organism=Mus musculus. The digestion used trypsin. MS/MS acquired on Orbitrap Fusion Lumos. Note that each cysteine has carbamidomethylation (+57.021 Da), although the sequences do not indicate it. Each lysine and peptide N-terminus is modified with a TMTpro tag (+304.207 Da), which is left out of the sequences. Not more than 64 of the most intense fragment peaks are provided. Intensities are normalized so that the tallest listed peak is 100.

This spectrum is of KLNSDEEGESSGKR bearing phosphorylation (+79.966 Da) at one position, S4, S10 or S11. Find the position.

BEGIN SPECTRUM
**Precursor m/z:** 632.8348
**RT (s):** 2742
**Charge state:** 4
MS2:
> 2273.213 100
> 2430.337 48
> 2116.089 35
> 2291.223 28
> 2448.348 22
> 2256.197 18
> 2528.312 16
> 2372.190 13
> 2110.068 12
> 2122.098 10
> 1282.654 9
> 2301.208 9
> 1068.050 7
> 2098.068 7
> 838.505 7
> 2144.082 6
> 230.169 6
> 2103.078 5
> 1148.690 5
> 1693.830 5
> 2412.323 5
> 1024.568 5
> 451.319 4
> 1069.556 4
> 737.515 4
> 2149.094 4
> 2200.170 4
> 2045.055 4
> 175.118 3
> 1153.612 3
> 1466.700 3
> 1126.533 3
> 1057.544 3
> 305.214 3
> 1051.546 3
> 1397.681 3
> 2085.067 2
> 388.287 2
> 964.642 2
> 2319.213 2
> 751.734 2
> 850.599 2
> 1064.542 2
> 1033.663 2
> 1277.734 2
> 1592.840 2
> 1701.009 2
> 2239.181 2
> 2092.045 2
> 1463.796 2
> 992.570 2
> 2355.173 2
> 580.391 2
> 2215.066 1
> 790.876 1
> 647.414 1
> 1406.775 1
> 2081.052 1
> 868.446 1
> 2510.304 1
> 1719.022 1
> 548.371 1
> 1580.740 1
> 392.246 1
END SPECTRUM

Fits S4, not S10: y5 at 838.505, y7 at 1024.568 and y9 at 1282.654. Judged by y5 at 838.505, y7 at 1024.568 and y9 at 1282.654, the fit is to S4 and not to S11. The peptide is KLNS(ph)DEEGESSGKR; the site is S4.

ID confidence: 99%
Identified fragments:
175.118,y1
305.214,tag ion
647.414,y3-NH3
737.515,b1
790.876,y12-H3PO4 2+
838.505,y5
850.599,b2
964.642,b3
1024.568,y7
1033.663,b4-H3PO4
1148.690,b5-H3PO4
1153.612,y8
1277.734,b6-H3PO4
1282.654,y9
1397.681,y10
1406.775,b7-H3PO4
1463.796,b8-H3PO4
1466.700,y11-H3PO4
1580.740,y12-H3PO4
1592.840,b9-H3PO4
1693.830,y13-H3PO4
2528.312,precursor